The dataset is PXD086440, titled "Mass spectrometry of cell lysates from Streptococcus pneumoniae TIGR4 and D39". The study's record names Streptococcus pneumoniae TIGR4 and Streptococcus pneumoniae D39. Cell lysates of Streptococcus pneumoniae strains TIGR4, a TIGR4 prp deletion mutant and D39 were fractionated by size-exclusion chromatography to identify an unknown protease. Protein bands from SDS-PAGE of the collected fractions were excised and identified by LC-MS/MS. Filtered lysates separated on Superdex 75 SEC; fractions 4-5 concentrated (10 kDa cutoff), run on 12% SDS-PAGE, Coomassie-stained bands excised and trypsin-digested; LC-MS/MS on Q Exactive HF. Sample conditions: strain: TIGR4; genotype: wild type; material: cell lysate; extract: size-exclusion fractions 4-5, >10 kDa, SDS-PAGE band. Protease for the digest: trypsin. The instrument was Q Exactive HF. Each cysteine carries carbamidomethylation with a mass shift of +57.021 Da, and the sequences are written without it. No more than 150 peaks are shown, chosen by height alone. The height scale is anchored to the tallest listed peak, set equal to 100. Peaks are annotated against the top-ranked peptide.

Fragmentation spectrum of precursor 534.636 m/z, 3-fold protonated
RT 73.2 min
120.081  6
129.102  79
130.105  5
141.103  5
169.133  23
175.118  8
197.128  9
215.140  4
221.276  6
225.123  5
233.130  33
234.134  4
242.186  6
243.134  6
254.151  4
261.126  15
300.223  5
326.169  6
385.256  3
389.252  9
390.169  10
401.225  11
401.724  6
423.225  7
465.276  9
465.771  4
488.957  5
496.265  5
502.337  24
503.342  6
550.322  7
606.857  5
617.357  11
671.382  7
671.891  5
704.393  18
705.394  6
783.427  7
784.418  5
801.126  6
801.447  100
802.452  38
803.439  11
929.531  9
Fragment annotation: 801.45 is b7 | 802.45 is b7 M+1 | 233.13 is a2 | 502.34 is y4 | 704.39 is y6 | 261.13 is b2 | 401.23 is b7++ | 617.36 is y5 | 390.17 is b3 | 389.25 is y3 | 197.13 is b2-CH4SO | 465.28 is y8++ | 929.53 is y8 | 175.12 is y1 | 671.38 is y12++ | 550.32 is y10++ | 783.43 is y7-H2O | 326.17 is b3-CH4SO | 705.39 is y6 M+1 | 503.34 is y4 M+1 | 401.72 is b7++ M+1 | 243.13 is int LE | 242.19 is int LK | 225.12 is int LE-H2O | 784.42 is b7-NH3 | 606.86 is y11++ | 234.13 is a2 M+1 | 215.14 is int LT
Top hit: M[Oxidation]LELGLKPSDILTR 99%
Modifications: oxidation on M1; Calculated mass: 1600.8858 Da; Share of listed intensity explained: 68%; Backbone bonds with an ion: 10 of 13; Protein match: Dihydroxy-acid dehydratase (ilvD, Q04I44); Position in protein: 244-257; Species: Streptococcus pneumoniae; Neutral mass: 1600.886 Da